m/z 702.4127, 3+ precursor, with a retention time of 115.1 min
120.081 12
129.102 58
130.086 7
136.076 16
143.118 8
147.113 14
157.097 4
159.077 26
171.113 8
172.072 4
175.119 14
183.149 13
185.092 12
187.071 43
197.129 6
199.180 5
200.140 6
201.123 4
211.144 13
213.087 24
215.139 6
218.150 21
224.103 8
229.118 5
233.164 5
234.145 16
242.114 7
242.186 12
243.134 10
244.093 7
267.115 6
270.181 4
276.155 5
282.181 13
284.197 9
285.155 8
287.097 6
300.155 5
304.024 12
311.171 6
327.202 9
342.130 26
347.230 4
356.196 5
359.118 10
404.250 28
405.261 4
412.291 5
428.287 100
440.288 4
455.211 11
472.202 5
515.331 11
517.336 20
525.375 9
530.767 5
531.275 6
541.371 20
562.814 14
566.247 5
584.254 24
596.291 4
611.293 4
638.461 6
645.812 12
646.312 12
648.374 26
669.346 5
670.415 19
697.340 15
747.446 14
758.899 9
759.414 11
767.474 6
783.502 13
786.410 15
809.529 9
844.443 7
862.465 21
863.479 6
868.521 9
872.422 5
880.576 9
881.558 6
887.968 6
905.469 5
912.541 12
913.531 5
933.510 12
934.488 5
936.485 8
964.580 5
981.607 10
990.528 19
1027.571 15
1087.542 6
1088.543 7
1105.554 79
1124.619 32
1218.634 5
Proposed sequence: LKLGILGNATPDELEIPIAK (near certain, 99%)
Mods: none | Formula: C96H165N23O29 | Bond coverage: 14 of 19 | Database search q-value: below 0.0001 | Source protein: Type VI secretion protein, VC_A0114 family (HCBAA847_1601, A0AAI8QGN0) | Protein positions: 174-193 | Organism: Helicobacter cinaedi | Precursor neutral mass: 2104.216 Da
Interpreted peaks: 147.113 [y1]; 218.150 [y2]; 428.287 [y4]; 541.371 [y5]; 670.415 [y6]; 783.502 [y7]; 912.541 [y8]; 1027.571 [y9]; 1124.619 [y10]; 562.814 [y10(2+)]; 242.186 [b2]; 412.291 [b4]; 525.375 [b5]; 638.461 [b6]; 809.529 [b8]; 405.261 [b8(2+)]; 981.607 [b10]; 129.102 [y1-H2O]; 130.086 [y1-NH3]; 200.140 [y2-H2O]; 201.123 [y2-NH3]; 327.202 [y6-NH3(2+)]; 964.580 [b10-NH3]; 282.181 [int PIA]; 284.197 [int LGI]; 285.155 [int LGN]; 342.130 [int PDE]; 356.196 [int LGNA]; 455.211 [int PDEL]; 584.254 [int PDELE]; 697.340 [int PDELEI]

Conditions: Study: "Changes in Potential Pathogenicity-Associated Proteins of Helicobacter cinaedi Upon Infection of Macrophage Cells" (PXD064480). The sample derives from Helicobacter cinaedi CCUG 18818 = ATCC BAA-847. Sample details: strain: ATCC BAA-847. Cleaved with trypsin. Acquired on Q Exactive HF.